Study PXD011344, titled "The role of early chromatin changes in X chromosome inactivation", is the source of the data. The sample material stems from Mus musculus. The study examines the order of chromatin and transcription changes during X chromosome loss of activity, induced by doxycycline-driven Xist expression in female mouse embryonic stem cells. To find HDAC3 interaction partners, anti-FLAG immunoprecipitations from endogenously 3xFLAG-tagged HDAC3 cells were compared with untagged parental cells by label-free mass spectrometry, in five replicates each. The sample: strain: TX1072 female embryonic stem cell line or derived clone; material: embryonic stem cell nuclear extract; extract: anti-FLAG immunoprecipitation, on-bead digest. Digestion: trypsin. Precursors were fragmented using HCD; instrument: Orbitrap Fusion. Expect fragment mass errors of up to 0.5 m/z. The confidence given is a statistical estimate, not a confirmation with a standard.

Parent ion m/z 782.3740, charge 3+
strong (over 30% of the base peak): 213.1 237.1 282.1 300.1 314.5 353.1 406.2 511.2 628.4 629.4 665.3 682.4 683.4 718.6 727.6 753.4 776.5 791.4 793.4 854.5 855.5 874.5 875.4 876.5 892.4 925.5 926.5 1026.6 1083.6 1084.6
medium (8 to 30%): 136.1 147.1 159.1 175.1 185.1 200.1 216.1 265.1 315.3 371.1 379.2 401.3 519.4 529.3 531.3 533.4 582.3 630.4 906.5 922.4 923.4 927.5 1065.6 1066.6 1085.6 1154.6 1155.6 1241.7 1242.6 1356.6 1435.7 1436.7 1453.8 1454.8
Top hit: TYNTNAQVPDSAGTATAYLCGVK
Certainty: 0.99
Also possible: none
Calculated mass: 2344.1005 Da
Intensity explained: 60%
Backbone bonds with an ion: 17 of 22
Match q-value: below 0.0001
Stretches of unproven order: T1-Y2, T4-A6, C20-V22
Fragment annotation:
147.1,y1
406.2,y4
519.4,y5
682.4,y6
753.4,y7
854.5,y8
925.5,y9
1026.6,y10
1083.6,y11
1154.6,y12
1241.7,y13
1356.6,y14
1453.8,y15
727.6,y15^2+
265.1,b2
379.2,b3
665.3,b6
793.4,b7
892.4,b8
1065.6,y11-18
533.4,y11-18^2+
1435.7,y15-18
874.5,b8-18
875.4,b8-17
237.1,a2
776.5,prec-18^3+
136.1,Y immonium
855.5,y8 isotope
926.5,y9 isotope
1066.6,y11-18 isotope
1084.6,y11 isotope
1242.6,y13 isotope
1436.7,y15-18 isotope
1454.8,y15 isotope